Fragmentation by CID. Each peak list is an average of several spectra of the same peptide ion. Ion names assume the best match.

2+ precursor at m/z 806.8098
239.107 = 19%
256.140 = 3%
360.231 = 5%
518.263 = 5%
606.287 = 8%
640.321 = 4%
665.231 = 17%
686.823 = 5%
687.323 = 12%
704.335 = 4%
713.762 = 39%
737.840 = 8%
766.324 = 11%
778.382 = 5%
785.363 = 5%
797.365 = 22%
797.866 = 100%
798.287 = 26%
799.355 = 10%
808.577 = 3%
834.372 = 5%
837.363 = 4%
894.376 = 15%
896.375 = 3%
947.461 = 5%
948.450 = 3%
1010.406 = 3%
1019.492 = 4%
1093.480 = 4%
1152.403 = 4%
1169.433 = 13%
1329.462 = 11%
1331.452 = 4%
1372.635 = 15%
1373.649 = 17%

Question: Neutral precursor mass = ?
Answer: It comes to 1611.605 Da, via (m/z − 1.00728) × 2.

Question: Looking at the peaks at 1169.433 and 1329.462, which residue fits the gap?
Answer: Peak-to-peak difference 160.029; matches cysteine (C) with carbamidomethylation, residue mass 160.031.

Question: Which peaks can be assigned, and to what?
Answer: 606.29 = y5; 766.32 = y6; 894.38 = y7; 1169.43 = y9; 1329.46 = y10; 665.23 = y10^2; 713.76 = y11^2; 1152.40 = y9-NH3; 256.14 = a2; 798.29 = precursor-NH3^2

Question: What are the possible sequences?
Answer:
1) WPC(+57.02)C(+57.02)DQC(+57.02)GIC(+57.02)TR	firm

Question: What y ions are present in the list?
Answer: y5, y6, y7, y9, y10 and y11.